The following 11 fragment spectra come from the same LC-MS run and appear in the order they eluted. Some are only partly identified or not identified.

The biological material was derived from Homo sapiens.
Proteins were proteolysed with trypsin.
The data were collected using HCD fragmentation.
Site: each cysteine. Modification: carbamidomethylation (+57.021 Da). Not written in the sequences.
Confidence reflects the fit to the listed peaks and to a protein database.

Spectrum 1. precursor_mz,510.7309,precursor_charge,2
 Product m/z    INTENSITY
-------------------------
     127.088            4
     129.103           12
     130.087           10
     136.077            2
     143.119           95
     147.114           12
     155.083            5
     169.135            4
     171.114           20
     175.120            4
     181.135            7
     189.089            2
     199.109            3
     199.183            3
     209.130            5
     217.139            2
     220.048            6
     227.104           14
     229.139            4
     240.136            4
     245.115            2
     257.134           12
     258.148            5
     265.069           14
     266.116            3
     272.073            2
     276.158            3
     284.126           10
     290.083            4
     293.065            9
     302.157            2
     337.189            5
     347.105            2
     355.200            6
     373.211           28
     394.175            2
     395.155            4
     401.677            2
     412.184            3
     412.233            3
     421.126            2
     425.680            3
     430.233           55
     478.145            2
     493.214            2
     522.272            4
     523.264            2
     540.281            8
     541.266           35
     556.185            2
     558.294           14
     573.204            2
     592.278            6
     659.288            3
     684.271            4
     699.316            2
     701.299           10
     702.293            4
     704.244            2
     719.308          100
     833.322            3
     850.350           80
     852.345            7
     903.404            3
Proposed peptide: GLMCQ(deam)GPEK - near certain, 99%
Mass error: +5.5 ppm | Bond coverage: 6 of 8
Fragment annotation:
ion	m/z
int. GP-CO	127.088
y1-H2O	129.103
y1-NH3	130.087
a2	143.119
y1	147.114
int. GP	155.083
b2	171.114
int. PE-CO	199.109
int. PE	227.104
y2-H2O	258.148
y2	276.158
int. Q(deam)GP	284.126
int. CQ(deam)	290.083
b3	302.157
int. CQ(deam)G	347.105
y3-H2O	355.200
y3	373.211
int. MCQ(deam)	421.126
y7^2+	425.680
y4	430.233
int. MCQ(deam)G	478.145
y5-H2O	541.266
y6-H2O	701.299
y6	719.308
y7-NH3	833.322
y7	850.350

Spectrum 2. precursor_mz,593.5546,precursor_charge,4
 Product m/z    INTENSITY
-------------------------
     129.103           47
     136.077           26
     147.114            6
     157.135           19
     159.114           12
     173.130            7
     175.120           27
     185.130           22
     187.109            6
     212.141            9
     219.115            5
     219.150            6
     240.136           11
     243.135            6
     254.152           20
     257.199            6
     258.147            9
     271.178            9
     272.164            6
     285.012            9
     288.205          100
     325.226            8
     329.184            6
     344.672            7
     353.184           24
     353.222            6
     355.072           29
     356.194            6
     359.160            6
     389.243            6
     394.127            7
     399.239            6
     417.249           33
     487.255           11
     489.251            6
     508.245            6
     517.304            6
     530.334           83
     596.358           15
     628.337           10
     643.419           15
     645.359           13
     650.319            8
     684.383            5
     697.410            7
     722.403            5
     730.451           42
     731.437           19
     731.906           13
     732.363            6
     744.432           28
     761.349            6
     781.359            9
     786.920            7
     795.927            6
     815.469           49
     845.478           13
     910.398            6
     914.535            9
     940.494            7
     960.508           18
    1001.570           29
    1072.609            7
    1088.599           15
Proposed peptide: KKDDYMESGTKKDN(deam)SILEIR - near certain, 99%
Mass error: +6.6 ppm | Bond coverage: 14 of 19
Fragment annotation:
ion	m/z
b2^2+	129.103
imm(Y)	136.077
y1	175.120
int. LE	243.135
b2	257.199
y2-NH3	271.178
y2	288.205
int. KDD	359.160
int. DDY	394.127
y3-H2O	399.239
y3	417.249
b4	487.255
y4	530.334
y5	643.419
b5	650.319
y13-H2O^2+	722.403
y6	730.451
b6	781.359
y14-H2O^2+	786.920
y14^2+	795.927
y7	845.478
b7	910.398
y8	960.508
y9	1088.599

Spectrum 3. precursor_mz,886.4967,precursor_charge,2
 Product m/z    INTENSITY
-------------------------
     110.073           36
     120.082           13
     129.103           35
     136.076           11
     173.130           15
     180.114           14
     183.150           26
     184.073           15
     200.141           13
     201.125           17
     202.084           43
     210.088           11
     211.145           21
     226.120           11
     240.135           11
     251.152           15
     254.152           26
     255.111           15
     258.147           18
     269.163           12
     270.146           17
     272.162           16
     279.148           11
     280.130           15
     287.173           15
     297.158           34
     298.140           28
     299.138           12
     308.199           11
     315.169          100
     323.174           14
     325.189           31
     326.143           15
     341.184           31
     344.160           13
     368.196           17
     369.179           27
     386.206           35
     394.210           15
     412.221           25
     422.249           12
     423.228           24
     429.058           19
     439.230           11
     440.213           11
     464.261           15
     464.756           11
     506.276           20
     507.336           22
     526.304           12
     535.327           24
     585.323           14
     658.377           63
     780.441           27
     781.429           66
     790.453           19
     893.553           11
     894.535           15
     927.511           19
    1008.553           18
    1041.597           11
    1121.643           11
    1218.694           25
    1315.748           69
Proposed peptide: NSLAAPPLNLPSAHLQ(deam)K - near certain, 98%
Mass error: +9.0 ppm | Bond coverage: 9 of 16
Fragment annotation:
ion	m/z
imm(H)	110.073
y1-H2O	129.103
int. SL-CO	173.130
int. PL-CO	183.150
b2-H2O	184.073
int. SL	201.125
b2	202.084
int. PL	211.145
int. AAP	240.135
int. HL	251.152
int. SLA-H2O	254.152
y2-H2O	258.147
int. SLA	272.162
a3	287.173
b3-H2O	297.158
b3-NH3	298.140
int. PPL	308.199
b3	315.169
int. PLN	325.189
b4-H2O	368.196
b4-NH3	369.179
b4	386.206
int. NLPS	412.221
b5-H2O	439.230
b5-NH3	440.213
int. PSAHL	506.276
y4	526.304
int. PPLNL	535.327
y12^2+	658.377
y7	781.429
y9	1008.553
y10	1121.643
y11	1218.694
y12	1315.748

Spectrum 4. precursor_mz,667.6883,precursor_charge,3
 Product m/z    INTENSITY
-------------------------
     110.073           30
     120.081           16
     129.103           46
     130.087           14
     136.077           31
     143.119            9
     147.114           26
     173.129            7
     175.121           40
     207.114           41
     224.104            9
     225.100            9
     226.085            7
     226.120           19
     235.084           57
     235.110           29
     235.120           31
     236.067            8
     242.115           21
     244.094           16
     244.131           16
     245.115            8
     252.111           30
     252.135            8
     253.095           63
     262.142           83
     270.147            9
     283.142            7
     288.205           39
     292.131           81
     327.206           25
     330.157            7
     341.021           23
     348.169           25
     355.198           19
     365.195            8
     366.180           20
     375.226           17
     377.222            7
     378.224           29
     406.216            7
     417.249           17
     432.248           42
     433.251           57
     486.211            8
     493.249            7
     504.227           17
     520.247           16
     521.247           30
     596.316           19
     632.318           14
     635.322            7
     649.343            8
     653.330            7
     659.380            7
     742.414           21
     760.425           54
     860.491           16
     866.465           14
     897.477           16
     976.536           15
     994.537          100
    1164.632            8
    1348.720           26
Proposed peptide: N(deam)HLSSIPSGLPHTLEELR - near certain, 99%
Mass error: +5.2 ppm | Bond coverage: 10 of 17
Fragment annotation:
ion	m/z
imm(H)	110.073
y1	175.121
int. PSG-H2O	224.104
a2	225.100
b2-H2O	235.084
b2-NH3	236.067
int. PSG	242.115
b2	253.095
y2	288.205
b3-H2O	348.169
int. IPSG	355.198
b3	366.180
y3	417.249
b6-H2O	635.322
b6	653.330
y5	659.380
y6-H2O	742.414
y6	760.425
y7	897.477
y8-H2O	976.536
y8	994.537
y12	1348.720

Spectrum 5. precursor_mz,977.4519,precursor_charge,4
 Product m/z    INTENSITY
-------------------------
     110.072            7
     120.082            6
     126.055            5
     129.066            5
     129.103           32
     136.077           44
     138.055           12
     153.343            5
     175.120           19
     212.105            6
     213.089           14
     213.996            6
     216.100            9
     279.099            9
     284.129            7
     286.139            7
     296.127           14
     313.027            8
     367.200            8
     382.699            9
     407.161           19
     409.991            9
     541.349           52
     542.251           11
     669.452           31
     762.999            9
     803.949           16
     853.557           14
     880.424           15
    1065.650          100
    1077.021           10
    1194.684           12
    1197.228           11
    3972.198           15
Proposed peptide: YDEEGGGEEDQDYDLSQLQ(deam)QPDTVEPDAIKPVGIR - long shot, 15%; alternatively YDEEGGGEEDQDYDLSQLQQ(deam)PDTVEPDAIKPVGIR - long shot, 15%; alternatively YDEEGGGEEDQ(deam)DYDLSQLQQPDTVEPDAIKPVGIR - long shot, 15%; alternatively YDEEGGGEEDQDYDLSQ(deam)LQQPDTVEPDAIKPVGIR - long shot, 15%
Fragment annotation for the first candidate:
ion	m/z
imm(Y)	136.077
y1	175.120
int. PD	213.089
int. SQ	216.100
b2	279.099
int. QDY	407.161
y5	541.349
int. PDTVE	542.251
y6	669.452
y15^2+	803.949
y8	853.557
y10	1065.650
y11	1194.684

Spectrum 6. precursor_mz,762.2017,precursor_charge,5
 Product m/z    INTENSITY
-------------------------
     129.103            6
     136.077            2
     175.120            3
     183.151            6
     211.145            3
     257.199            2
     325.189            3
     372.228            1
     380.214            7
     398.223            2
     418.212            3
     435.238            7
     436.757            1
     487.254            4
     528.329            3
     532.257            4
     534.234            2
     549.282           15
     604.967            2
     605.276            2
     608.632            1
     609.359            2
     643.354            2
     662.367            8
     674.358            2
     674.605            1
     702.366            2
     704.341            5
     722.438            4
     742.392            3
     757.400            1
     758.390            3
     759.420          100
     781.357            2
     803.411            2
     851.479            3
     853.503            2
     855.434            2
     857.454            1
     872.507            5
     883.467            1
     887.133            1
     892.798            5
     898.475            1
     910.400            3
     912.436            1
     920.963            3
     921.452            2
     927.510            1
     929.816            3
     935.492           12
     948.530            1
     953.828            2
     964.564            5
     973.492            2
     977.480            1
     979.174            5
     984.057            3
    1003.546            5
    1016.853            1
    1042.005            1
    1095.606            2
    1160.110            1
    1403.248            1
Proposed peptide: KKDDYMESGTKKDNSILEIRGPGLQMLPINPYR - near certain, 99%
Mass error: +5.9 ppm | Bond coverage: 16 of 32
Fragment annotation:
ion	m/z
b2^2+	129.103
imm(Y)	136.077
y1	175.120
int. LP-CO	183.151
int. LP	211.145
b2	257.199
int. PIN	325.189
b3	372.228
y6^2+	380.214
y3-NH3	418.212
y3	435.238
y7^2+	436.757
b4	487.254
y4-NH3	532.257
y4	549.282
y5	662.367
y6-NH3	742.392
y6	759.420
b6	781.357
y7	872.507
b24^3+	892.798
b7	910.400
b16-NH3^2+	912.436
y16^2+	927.510
b25^3+	935.492
b17^2+	977.480
b26^3+	979.174
y17^2+	984.057
y8	1003.546
b27^3+	1016.853
b18^2+	1042.005

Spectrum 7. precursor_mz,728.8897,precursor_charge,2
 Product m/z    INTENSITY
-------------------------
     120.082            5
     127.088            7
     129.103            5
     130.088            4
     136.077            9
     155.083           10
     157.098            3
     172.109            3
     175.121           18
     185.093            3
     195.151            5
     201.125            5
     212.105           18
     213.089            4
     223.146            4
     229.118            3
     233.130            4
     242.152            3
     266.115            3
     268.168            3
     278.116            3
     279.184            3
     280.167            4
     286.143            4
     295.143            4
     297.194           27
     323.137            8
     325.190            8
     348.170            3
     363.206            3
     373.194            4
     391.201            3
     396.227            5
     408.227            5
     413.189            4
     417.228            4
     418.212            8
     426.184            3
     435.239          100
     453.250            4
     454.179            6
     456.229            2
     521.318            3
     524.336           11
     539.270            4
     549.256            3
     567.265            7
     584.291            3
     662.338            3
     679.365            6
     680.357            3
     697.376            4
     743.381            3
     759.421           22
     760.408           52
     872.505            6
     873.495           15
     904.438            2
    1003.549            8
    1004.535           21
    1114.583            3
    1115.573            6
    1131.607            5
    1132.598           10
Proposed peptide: GPGLQMLPIN(deam)PYR - near certain, 99%
Mass error: +7.2 ppm | Bond coverage: 8 of 12
Fragment annotation:
ion	m/z
a2	127.088
imm(Y)	136.077
b2	155.083
y1	175.121
int. N(deam)P-CO	185.093
int. IN(deam)-CO	201.125
b3	212.105
int. N(deam)P	213.089
int. IN(deam)	229.118
int. LQ	242.152
int. PGL	268.168
a4	297.194
b4	325.190
int. LQM	373.194
int. PGLQ	396.227
y3-H2O	417.228
y3-NH3	418.212
y3	435.239
b5	453.250
b6-NH3	567.265
b6	584.291
b7-H2O	679.365
b7	697.376
y6-NH3	743.381
y6	760.408
y7	873.495
y8	1004.535
y9-NH3	1115.573
y9	1132.598

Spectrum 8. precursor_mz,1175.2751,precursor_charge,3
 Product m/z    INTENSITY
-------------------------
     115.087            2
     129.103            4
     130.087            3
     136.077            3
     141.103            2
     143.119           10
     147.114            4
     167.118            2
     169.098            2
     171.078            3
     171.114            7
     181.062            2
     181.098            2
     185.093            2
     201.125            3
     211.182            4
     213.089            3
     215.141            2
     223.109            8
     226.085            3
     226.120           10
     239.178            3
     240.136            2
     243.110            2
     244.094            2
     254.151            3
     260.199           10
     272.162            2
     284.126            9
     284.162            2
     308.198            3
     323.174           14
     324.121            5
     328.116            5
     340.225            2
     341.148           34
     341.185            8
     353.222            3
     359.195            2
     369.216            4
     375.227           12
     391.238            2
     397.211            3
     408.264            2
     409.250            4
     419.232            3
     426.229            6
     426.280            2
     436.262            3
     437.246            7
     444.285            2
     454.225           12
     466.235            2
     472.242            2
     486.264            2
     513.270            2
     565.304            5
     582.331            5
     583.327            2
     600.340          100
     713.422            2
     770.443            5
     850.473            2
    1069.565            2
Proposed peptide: GLTSIPADIPDDATTLYLQNNQINNAGIPQDLK - very likely, 90%
Mass error: +5.5 ppm | Bond coverage: 10 of 32
Fragment annotation:
ion	m/z
y1-H2O	129.103
y1-NH3	130.087
imm(Y)	136.077
int. PA-CO	141.103
a2	143.119
y1	147.114
int. PA	169.098
b2	171.114
int. PD-CO	185.093
int. SI	201.125
int. PD	213.089
int. LT	215.141
int. PQ	226.120
int. QN	243.110
int. QD	244.094
b3-H2O	254.151
y2	260.199
b3	272.162
int. PAD	284.126
int. PDD	328.116
int. PQD	341.148
b4-H2O	341.185
b4	359.195
int. SIPA	369.216
y3	375.227
int. IPAD	397.211
y4-NH3	486.264
y5-H2O	582.331
y5	600.340
y6	713.422
y7	770.443
b9-H2O	850.473
y10	1069.565

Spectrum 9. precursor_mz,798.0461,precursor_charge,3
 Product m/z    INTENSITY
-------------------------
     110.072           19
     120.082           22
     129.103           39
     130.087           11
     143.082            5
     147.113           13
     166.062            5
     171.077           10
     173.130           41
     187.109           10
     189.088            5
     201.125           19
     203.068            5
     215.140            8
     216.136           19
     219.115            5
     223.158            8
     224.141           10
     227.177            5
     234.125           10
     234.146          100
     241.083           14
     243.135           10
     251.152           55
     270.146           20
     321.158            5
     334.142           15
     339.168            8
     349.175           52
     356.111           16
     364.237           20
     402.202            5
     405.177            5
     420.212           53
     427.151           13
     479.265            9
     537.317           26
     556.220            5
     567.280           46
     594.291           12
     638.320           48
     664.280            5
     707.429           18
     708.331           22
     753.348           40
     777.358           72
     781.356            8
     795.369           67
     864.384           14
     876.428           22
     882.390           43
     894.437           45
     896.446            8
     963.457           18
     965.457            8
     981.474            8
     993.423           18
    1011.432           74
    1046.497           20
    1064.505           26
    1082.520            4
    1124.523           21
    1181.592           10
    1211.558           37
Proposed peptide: LHLDDNSVSTVSIEEDAFADSK - near certain, 99%
Mass error: +3.6 ppm | Bond coverage: 20 of 21
Fragment annotation:
ion	m/z
imm(H)	110.072
imm(F)	120.082
y1-H2O	129.103
y1-NH3	130.087
y1	147.113
int. ST-H2O	171.077
int. TV-CO	173.130
int. SV	187.109
int. ST	189.088
int. TV	201.125
int. DS	203.068
int. IE-CO	215.140
y2-H2O	216.136
int. AF	219.115
a2	223.158
y2	234.146
int. IE	243.135
b2	251.152
int. DAF	334.142
y3	349.175
b3	364.237
y4-H2O	402.202
int. DAFA	405.177
y4	420.212
b4	479.265
y5	567.280
b5	594.291
y6	638.320
b6	708.331
y7	753.348
b7-H2O	777.358
b7	795.369
y8-H2O	864.384
b8-H2O	876.428
y8	882.390
b8	894.437
b9-H2O	963.457
b9	981.474
y9-H2O	993.423
y9	1011.432
b10-H2O	1064.505
b10	1082.520
y10	1124.523
b11	1181.592
y11	1211.558

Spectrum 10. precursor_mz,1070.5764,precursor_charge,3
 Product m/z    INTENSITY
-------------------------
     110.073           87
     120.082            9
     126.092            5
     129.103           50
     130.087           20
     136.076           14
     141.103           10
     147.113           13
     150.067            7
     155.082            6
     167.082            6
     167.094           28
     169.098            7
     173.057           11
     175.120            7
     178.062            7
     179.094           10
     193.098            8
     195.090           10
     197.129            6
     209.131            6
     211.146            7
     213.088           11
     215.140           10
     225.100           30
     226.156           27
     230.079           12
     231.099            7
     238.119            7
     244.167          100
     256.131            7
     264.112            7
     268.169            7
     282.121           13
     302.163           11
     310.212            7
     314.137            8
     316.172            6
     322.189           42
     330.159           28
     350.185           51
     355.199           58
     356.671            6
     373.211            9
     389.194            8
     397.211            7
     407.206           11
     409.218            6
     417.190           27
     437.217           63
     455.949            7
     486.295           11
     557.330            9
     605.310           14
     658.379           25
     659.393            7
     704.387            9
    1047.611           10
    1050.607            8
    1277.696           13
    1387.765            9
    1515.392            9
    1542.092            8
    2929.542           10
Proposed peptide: (ac)-LGHSPAVGSITETLVQGDKTEYLLTALEPK - very likely, 90%
Mass error: +6.4 ppm | Bond coverage: 12 of 29
Fragment annotation:
ion	m/z
imm(H)	110.073
y1-H2O	129.103
y1-NH3	130.087
imm(Y)	136.076
int. PA-CO	141.103
y1	147.113
int. GH-CO	167.094
int. PA	169.098
int. GD	173.057
int. GH	195.090
int. IT-H2O	197.129
int. TE-H2O	213.088
int. IT	215.140
int. HS	225.100
y2-H2O	226.156
int. TE	231.099
int. SPA-H2O	238.119
y2	244.167
int. SPA	256.131
int. GHS-H2O	264.112
int. PAV	268.169
int. GHS	282.121
a3	322.189
b3	350.185
y3-H2O	355.199
y3	373.211
b4	437.217
y4	486.295
y5	557.330
b6	605.310
y6	658.379
b7	704.387
y9	1047.611
y11	1277.696

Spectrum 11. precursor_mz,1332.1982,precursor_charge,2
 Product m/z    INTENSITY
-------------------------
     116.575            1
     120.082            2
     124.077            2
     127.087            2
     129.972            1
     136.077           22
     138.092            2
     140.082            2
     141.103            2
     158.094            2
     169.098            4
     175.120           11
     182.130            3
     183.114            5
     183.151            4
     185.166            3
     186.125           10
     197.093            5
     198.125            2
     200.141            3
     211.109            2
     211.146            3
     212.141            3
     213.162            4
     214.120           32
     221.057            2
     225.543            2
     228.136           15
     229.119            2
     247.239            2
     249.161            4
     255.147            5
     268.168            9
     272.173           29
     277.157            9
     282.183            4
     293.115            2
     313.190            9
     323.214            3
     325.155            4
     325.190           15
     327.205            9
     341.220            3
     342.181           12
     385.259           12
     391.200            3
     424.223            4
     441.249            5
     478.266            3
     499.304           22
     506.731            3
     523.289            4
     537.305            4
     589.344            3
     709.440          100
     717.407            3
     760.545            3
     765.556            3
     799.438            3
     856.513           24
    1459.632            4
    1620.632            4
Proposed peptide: VNVQVIYLYENDLDEFPINLPR - very likely, 90%
Mass error: +6.6 ppm | Bond coverage: 9 of 21
Fragment annotation:
ion	m/z
imm(F)	120.082
imm(Y)	136.077
y1-NH3	158.094
y1	175.120
int. PI-CO	183.151
int. VI-CO	185.166
a2	186.125
b2-NH3	197.093
int. VQ-CO	200.141
int. PI	211.146
int. VI	213.162
b2	214.120
int. VQ	228.136
int. DL	229.119
int. IY-CO	249.161
y2-NH3	255.147
y2	272.173
int. IY	277.157
int. YE	293.115
b3	313.190
int. PIN	325.190
int. VQV	327.205
int. QVI	341.220
int. NVQ	342.181
y3	385.259
b4-NH3	424.223
b4	441.249
y4	499.304
b5-NH3	523.289
y6	709.440
b7-NH3	799.438
y7	856.513